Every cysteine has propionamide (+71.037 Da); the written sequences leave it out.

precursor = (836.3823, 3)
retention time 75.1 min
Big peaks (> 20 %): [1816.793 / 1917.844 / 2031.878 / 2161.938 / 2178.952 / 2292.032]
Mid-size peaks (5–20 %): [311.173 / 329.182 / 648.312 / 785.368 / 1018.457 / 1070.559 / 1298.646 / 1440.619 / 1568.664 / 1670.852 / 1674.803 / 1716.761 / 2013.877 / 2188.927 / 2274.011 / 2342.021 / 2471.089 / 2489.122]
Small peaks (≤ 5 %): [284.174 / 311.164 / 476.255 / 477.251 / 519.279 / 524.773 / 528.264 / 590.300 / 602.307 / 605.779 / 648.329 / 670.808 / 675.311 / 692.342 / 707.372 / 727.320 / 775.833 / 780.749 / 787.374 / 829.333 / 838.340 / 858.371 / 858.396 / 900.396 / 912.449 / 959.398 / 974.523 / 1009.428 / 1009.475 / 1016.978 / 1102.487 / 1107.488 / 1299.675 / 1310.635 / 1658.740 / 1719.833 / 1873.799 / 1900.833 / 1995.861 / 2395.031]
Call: NTLFNTTFETEEASHHEACVR [firm, 99%]
Mods: only the fixed ones | Calculated monoisotopic mass: 2506.1183 Da | Error: +2.7 ppm | Explained intensity: 63% | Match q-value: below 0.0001 | Source protein: Septin-8 (SEPTIN8, Q92599) | Residues whose order the peaks leave open: N1-T2, E9-A13, S14-H15, A18-R21
Peak labels:
mz,ion
2178.952,y(18)
2031.878,y(17)
2292.032,y(19)
1816.793,y(15)
2161.938,y(18)-NH3
1917.844,y(16)
2274.011,y(19)-H2O
2013.877,y(17)-H2O
311.173,b(3)-H2O
785.368,y(6)
648.312,y(5)
329.182,b(3)
1568.664,y(13)
519.279,y(4)
590.300,b(5)
858.371,y(14)++
900.396,y(15)-NH3++
1900.833,y(16)-NH3
1009.475,y(8)
476.255,b(4)
775.833,y(13)-H2O++

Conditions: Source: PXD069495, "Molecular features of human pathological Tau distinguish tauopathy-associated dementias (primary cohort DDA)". Source species: Homo sapiens. Conditions of this sample: material: cerebral cortex; clinical group: chronic traumatic encephalopathy; extract: sarkosyl-insoluble fraction. Proteins were digested with trypsin. Instrument of acquisition: timsTOF Pro.